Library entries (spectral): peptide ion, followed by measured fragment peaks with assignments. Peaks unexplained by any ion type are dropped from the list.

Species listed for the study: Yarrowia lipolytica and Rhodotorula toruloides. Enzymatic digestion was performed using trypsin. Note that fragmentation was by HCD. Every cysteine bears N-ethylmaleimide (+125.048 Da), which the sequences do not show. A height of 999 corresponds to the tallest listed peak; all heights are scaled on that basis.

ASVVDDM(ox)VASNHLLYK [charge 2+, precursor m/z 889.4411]
110.07	87	H immonium
147.11	140	y1
240.13	999	b3-H2O
258.14	238	b3
310.17	284	y2
357.21	147	b4
423.26	247	y3
673.40	211	y5
711.34	180	y12²⁺
760.87	451	y13²⁺
810.40	234	y14²⁺
857.45	437	y7-NH3
874.48	412	y7
880.43	184	parent-H2O²⁺
945.51	736	y8
1044.58	600	y9
1306.63	283	y11
1421.68	735	y12
1520.74	270	y13
Chance of being right: 0.99

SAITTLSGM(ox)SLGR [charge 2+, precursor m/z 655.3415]
131.08	71	a2
159.08	141	b2
272.16	207	b3
355.20	137	b4-H2O
373.21	142	b4
456.24	226	b5-H2O
460.24	102	y9-H2O²⁺
519.76	209	y10²⁺
636.31	414	y6
659.35	282	y7-CH4SO
723.35	999	y7
836.43	595	y8
873.48	169	y9-CH4SO
937.47	679	y9
1038.52	836	y10
Chance of being right: 0.99